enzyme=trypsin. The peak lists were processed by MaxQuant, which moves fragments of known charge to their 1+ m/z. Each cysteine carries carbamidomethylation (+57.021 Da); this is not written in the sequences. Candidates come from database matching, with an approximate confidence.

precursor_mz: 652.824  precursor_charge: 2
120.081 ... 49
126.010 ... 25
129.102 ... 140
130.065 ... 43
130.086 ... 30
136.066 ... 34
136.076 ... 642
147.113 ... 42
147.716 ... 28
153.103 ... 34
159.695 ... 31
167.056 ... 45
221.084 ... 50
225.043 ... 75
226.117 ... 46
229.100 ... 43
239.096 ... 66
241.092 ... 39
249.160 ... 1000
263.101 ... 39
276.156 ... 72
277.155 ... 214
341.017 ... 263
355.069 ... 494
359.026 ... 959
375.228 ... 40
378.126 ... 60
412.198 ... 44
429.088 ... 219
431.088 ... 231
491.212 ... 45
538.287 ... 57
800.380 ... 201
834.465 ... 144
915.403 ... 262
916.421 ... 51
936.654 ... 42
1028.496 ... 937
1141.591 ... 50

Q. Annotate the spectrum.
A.
120.081	Imm-F
129.102	y1-H2O
130.086	y1-NH3
136.076	Imm-Y
147.113	y1
249.160	a2
263.101	int(DF)
276.156	y2
277.155	b2
375.228	y3
491.212	int(LDFD)
538.287	y4
800.380	y6
915.403	y7
1028.496	y8
1141.591	y9

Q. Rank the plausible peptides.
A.
1. YILDFDYVEK	99%

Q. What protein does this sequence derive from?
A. Carbohydrate sulfotransferase 3 (LOC113492552, A0A7E5VC37, Trichoplusia ni), residues 363 to 372.

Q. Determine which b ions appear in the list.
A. b2.

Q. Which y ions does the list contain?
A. y1, y2, y3, y4, y6, y7, y8 and y9.

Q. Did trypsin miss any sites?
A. No missed cleavages.